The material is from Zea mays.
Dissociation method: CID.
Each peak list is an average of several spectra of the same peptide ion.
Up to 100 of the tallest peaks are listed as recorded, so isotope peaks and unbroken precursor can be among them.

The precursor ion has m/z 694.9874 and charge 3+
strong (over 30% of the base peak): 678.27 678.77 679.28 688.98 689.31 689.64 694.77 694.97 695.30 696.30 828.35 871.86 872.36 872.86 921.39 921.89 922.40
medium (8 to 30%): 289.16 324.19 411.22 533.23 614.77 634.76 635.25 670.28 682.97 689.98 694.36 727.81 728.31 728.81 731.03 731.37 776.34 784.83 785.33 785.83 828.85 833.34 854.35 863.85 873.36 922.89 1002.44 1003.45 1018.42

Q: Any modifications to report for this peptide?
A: No.

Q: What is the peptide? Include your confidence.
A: QLVSSNVSSYGQYHEDNR
Confidence: confident

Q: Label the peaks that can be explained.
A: 289.16 y_2, 324.19 b_3-NH3, 411.22 b_4-NH3, 533.23 y_4, 634.76 y_10^2, 635.25 y_10^2+i, 670.28 y_5, 678.27 y_11^2, 678.77 y_11^2+i, 679.28 y_11^2+2i, 688.98 p-H2O^3, 689.31 p-H2O^3+i, 689.64 p-H2O^3+2i, 689.98 p-H2O^3+3i, 694.97 p^3, 695.30 p^3+i, 727.81 y_12^2, 728.31 y_12^2+i, 728.81 y_12^2+2i, 784.83 y_13^2, 785.33 y_13^2+i, 785.83 y_13^2+2i, 828.35 y_14^2, 828.85 y_14^2+i, 833.34 y_6, 871.86 y_15^2, 872.36 y_15^2+i, 872.86 y_15^2+2i, 873.36 y_15^2+3i, 921.39 y_16^2, 921.89 y_16^2+i, 922.40 y_16^2+2i, 922.89 y_16^2+3i, 1018.42 y_8

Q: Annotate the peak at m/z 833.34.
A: m/z 833.34 is identified as y_6, representing the last 6 residues (YHEDNR), charge 1+.

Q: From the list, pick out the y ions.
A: y2, y4, y5, y6, y8, y10, y11, y12, y13, y14, y15 and y16.